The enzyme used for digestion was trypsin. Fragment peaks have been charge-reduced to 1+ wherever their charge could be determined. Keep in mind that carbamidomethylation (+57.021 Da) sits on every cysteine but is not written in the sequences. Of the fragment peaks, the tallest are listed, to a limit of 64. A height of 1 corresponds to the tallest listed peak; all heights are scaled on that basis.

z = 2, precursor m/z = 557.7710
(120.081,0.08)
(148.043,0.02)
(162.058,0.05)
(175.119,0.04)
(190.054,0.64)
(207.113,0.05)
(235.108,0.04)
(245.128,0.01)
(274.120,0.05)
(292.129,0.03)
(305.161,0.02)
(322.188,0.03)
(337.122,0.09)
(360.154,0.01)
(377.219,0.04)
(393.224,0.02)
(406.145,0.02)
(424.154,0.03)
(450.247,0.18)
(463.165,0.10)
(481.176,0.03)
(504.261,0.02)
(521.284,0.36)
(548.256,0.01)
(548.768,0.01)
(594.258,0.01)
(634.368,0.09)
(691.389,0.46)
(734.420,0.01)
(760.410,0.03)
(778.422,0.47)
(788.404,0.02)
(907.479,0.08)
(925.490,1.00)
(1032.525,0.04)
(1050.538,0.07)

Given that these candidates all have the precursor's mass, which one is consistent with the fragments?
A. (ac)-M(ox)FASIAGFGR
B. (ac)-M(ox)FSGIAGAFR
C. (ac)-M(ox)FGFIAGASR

Answer: B, (ac)-M(ox)FSGIAGAFR.

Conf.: 0.99
Fragment matches: 120.081 imm(F), 162.058 a1, 175.119 y1, 190.054 b1, 207.113 FS-CO internal, 235.108 FS internal, 274.120 FSG-H2O internal, 292.129 FSG internal, 305.161 y2-NH3, 322.188 y2, 337.122 b2, 360.154 b3-CH4SO, 393.224 y3, 406.145 b3-H2O, 424.154 b3, 450.247 y4, 463.165 b4-H2O, 481.176 b4, 504.261 y5-NH3, 521.284 y5, 548.768 parent-H2O++, 594.258 b5, 634.368 y6, 691.389 y7, 760.410 y8-H2O, 778.422 y8, 907.479 y9-H2O, 925.490 y9